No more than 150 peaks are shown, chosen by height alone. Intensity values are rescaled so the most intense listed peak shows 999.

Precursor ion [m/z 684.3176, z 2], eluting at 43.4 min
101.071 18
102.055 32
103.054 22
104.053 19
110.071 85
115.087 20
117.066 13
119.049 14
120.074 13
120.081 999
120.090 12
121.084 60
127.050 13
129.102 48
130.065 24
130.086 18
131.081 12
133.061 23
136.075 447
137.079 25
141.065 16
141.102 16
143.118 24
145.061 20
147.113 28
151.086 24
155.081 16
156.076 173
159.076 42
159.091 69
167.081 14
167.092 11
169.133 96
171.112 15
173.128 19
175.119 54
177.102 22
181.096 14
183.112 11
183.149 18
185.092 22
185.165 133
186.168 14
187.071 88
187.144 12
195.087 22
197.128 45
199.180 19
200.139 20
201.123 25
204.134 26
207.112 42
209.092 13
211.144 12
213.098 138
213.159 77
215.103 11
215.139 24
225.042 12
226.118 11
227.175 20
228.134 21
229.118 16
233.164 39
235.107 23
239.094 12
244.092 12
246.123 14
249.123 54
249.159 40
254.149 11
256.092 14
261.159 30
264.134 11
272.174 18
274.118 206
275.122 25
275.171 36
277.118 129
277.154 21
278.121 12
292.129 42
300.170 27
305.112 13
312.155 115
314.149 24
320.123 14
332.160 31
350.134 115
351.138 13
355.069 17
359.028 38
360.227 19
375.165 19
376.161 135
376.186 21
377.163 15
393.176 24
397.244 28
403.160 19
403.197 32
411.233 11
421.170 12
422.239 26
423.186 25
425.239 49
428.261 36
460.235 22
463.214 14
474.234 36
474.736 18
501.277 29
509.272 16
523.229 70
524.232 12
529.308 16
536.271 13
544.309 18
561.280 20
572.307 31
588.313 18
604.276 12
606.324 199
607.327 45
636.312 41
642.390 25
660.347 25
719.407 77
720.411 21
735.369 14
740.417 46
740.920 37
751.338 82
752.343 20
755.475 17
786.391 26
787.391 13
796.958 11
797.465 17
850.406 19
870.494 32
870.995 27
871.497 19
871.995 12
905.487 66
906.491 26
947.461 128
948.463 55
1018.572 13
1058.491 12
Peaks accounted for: Imm-E 102.06, Imm-H 110.07, a2 117.07, Imm-F 120.08, Imm-F isotope 121.08, b2-H2O 127.05, Imm-Y 136.08, Imm-Y isotope 137.08, b2 145.06, y1 156.08, int. PV-CO 169.13, y2-H2O 195.09, int. PV 197.13, int. DL-CO 201.12, int. SF-CO 207.11, y2 213.10, int. VD 215.10, int. DL 229.12, int. LF-CO 233.16, int. SF 235.11, int. FE-CO 249.12, int. LF 261.16, a3 264.13, b3-H2O 274.12, b3-H2O isotope 275.12, int. FE 277.12, int. FE isotope 278.12, b3 292.13, int. PVD 312.16, y3 376.16, int. DLF 376.19, y3 isotope 377.16, a4 393.18, b4-H2O 403.16, b4 421.17, int. PVDL 425.24, y8^2 474.23, y8^2 isotope 474.74, y4 523.23, y4 isotope 524.23, int. PVDLF 572.31, y5 636.31, int. PVDLFY 735.37, y6 751.34, y6 isotope 752.34, y7 850.41, y8 947.46, y8 isotope 948.46, y9-H2O 1058.49
Likeliest peptide: GSFEPVDLFYGH
Est. probability: 0.99
Alternative assignments: none
PTMs: none
Formula: C65H86N14O19
Monoisotopic mass: 1366.6194 Da
Mass error: +0.9 ppm
Bonds covered: 10 of 11
Species: Thermoclostridium stercorarium
Cleavage: one end was not made by the enzyme

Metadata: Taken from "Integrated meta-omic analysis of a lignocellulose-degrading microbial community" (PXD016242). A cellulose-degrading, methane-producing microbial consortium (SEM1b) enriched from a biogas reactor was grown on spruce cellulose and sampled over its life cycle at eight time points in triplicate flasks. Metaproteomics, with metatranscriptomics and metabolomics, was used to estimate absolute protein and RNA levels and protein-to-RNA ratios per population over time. Conditions of this sample: organism: SEM1b microbial consortium (Ruminiclostridium thermocellum, Coprothermobacter proteolyticus, Methanothermobacter thermautotrophicus and others); material: cells from culture; medium: spruce cellulose medium; time: 13 h. Proteins were cut into peptides with trypsin. Which instrument and fragmentation? Q Exactive and HCD.